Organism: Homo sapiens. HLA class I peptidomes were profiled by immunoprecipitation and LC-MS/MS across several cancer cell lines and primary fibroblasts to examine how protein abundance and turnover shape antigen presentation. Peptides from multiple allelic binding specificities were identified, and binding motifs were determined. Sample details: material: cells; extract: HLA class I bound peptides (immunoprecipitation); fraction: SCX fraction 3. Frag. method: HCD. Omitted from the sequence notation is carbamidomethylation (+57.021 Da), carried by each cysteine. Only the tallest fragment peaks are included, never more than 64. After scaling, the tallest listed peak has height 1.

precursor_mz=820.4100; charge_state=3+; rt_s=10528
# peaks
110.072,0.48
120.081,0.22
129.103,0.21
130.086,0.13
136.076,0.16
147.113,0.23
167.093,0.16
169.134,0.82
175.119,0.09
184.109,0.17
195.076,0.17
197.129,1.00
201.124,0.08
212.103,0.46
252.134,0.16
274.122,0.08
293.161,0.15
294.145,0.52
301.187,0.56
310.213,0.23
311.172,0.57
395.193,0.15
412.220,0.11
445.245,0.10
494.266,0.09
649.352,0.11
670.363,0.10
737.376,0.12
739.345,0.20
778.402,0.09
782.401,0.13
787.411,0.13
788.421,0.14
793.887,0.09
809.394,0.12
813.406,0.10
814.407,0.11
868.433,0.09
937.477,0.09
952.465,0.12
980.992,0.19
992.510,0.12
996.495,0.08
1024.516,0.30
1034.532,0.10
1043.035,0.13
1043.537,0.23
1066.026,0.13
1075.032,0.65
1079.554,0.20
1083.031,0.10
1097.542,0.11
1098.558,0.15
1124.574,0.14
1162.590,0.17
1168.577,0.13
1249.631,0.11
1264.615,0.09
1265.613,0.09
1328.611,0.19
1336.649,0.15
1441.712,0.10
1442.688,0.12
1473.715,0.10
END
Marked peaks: {"y1 +K": 147.113, "y3 +PG": 301.187, "y5 +GS": 445.245, "y7 +FM(ox)": 739.345, "y9 +NV": 952.465, "y11 +PL": 1162.590, "y12 +S": 1249.631, "y13 +S": 1336.649, "y14 +H": 1473.715, "y18^2+": 937.477, "y19^2+ +S": 980.992, "y20^2+ +S": 1024.516, "y21^2+ +T": 1075.032, "y22^2+ +V": 1124.574, "y23^3+ +P": 782.401, "b2 +NP": 212.103, "b3 +V": 311.172, "b4 +T": 412.220, "y1-H2O": 129.103, "y1-NH3": 130.086, "y20-CH4SO^2+": 992.510, "y21-CH4SO^2+": 1043.035, "y21-H2O^2+": 1066.026, "b2-NH3": 195.076, "b3-H2O": 293.161, "b3-NH3": 294.145, "b4-NH3": 395.193, "a2": 184.109, "parent-H2O^3+": 814.407, "PV-CO internal": 169.134, "PV internal": 197.129, "VT internal": 201.124, "imm(H)": 110.072, "imm(F)": 120.081, "y21-CH4SO^2+ isotope": 1043.537}
Assignment: NPVTSSTSVLHSSPLNVFM(ox)GSPGK
Confidence in the match: almost certain
PTMs: oxidation on M19
Error: -3.3 ppm
Species: Homo sapiens
Precursor neutral mass: 2458.208 Da